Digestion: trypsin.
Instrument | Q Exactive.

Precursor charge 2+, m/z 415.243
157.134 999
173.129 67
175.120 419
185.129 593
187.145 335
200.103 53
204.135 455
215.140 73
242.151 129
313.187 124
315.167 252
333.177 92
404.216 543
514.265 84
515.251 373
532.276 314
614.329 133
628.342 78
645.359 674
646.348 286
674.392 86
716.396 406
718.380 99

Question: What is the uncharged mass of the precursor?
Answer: Evaluating 2 × (m/z − 1.00728) gives 828.471 Da.

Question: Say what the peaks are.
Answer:
ion	m/z
y2+	204.135
y3+	333.177
y4+	404.216
y5+	532.276
y6+	645.359
y7+	716.396
b2+	185.129
y3-H2O+	315.167
y5-H2O+	514.265
y5-NH3+	515.251
a2+	157.134
int(QA)	200.103
int(LQ)	242.151
int(ALQ)	313.187

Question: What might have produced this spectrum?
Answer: LALQAEGK
Estimated probability: 99%

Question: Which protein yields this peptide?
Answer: Uncharacterized protein (THAPSDRAFT_1833, B8BS26, Thalassiosira pseudonana), residues 106 to 113.

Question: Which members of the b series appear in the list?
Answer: b2.

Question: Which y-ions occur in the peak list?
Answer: y2, y3, y4, y5, y6 and y7.

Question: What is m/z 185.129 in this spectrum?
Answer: At m/z 185.129 the ion is b2+, which denotes the first 2 residues (LA), charge 1+.